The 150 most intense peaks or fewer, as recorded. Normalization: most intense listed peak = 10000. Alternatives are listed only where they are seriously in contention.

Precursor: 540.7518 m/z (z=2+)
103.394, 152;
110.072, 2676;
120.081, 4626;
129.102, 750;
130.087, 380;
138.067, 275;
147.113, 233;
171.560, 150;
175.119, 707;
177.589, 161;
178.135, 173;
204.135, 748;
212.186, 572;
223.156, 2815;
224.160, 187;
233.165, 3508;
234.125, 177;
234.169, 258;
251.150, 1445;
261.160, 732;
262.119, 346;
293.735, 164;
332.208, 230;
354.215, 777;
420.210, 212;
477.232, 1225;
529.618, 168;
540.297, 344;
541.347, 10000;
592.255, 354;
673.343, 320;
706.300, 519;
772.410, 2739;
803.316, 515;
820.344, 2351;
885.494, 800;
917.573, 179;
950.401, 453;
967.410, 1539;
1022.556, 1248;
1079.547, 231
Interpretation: IFNNDGSEGK
Confidence: 99%
Mods: none
Formula: C45H69N13O18
Monoisotopic mass: 1079.4884 Da
Mass error: +0.6 ppm
Protein match: Diaminopimelate epimerase (dapF, O32114)
Protein positions: 65-74
Taxon: Bacillus subtilis
Residues the ladder does not order: S7-E8
Peaks accounted for: [(120.081, "imm F"), (233.165, "a2+"), (820.344, "y8+"), (967.410, "y9+"), (477.232, "y5+"), (129.102, "y1-H2O+"), (204.135, "y2+"), (261.160, "b2+"), (706.300, "y7+"), (803.316, "y8-NH3+"), (130.087, "y1-NH3+"), (592.255, "y6+"), (262.119, "internal-FN"), (234.169, "a2+ M+1"), (147.113, "y1+"), (420.210, "y4+"), (234.125, "internal-FN-CO")]

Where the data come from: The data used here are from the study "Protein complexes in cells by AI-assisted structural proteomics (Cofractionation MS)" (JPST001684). Source organism: Bacillus subtilis subsp. subtilis str. 168. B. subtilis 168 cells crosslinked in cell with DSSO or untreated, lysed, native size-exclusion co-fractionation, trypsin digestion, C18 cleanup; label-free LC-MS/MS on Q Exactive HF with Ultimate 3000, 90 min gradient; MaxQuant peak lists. Recorded for this sample: strain: 168. Cleavage enzyme: trypsin.